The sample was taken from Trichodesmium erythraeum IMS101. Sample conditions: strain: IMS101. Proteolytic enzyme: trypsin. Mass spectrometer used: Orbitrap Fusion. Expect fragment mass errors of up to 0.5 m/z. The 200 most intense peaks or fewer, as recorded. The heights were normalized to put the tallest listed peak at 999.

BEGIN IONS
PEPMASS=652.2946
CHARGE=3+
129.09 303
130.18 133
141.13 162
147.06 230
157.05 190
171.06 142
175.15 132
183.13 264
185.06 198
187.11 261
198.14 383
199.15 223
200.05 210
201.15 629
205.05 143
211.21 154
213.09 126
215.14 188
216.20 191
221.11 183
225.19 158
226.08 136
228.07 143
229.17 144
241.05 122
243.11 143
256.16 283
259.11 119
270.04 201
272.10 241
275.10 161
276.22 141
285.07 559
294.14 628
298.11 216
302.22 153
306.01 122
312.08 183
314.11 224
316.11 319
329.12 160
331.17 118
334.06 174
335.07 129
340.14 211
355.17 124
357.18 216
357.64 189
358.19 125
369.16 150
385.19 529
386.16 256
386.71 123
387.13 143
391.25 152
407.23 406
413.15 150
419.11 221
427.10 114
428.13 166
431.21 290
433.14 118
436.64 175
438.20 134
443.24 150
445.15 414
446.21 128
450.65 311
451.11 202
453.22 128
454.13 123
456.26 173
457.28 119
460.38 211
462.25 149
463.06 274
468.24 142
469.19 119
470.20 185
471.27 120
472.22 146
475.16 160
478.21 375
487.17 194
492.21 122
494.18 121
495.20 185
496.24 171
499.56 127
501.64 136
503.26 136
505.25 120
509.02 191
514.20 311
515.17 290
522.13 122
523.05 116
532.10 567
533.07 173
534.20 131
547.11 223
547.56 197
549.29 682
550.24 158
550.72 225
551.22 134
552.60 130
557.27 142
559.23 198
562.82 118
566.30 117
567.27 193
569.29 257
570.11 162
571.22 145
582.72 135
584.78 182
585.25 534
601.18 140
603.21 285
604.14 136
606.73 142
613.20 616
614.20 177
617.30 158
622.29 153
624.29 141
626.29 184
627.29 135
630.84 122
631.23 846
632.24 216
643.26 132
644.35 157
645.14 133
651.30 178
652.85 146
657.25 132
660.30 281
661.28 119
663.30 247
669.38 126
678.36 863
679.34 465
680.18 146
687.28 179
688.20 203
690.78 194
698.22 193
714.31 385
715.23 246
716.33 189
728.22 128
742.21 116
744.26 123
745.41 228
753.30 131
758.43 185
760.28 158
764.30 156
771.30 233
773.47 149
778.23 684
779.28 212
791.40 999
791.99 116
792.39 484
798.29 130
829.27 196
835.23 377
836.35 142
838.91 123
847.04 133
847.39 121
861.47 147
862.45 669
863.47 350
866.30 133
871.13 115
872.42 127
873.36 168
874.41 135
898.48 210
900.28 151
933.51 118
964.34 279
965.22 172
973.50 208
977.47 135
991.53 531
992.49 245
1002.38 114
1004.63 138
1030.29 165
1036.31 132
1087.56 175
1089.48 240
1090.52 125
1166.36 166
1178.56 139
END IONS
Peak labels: 791.40: y7, 678.36: y6, 631.23: b5, 778.23: b6, 549.29: y5, 862.45: y8, 294.14: y2, 613.20: b5-H2O, 532.10: b4, 285.07: b2, 991.53: y9, 679.34: y6 M+1, 445.15: b3, 407.23: y3, 835.23: b7, 478.21: y4, 863.47: y8 M+1, 316.11: b5++, 129.09: y1-H2O, 964.34: b8, 992.49: y9 M+1, 147.06: y1, 547.11: b9++, 632.24: b5 M+1, 779.28: b6 M+1, 614.20: b5-H2O M+1, 533.07: b4 M+1, 965.22: b8 M+1, 550.24: y5 M+1, 836.35: b7 M+1, 582.72: b10++, 446.21: b3 M+1, 427.10: b3-H2O
Possible peptides: {"M(ox)HC(cam)SVM(ox)GEEALEAAIFK": "very strong, 99%"}
Mods: oxidation on M1, carbamidomethylation on C3 and oxidation on M6
Formula: C82H131N21O28S3
Error: -0.8 ppm
Share of listed intensity explained: 31%
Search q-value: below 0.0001
Organism: Trichodesmium erythraeum
Stretches of unproven order: M1-H2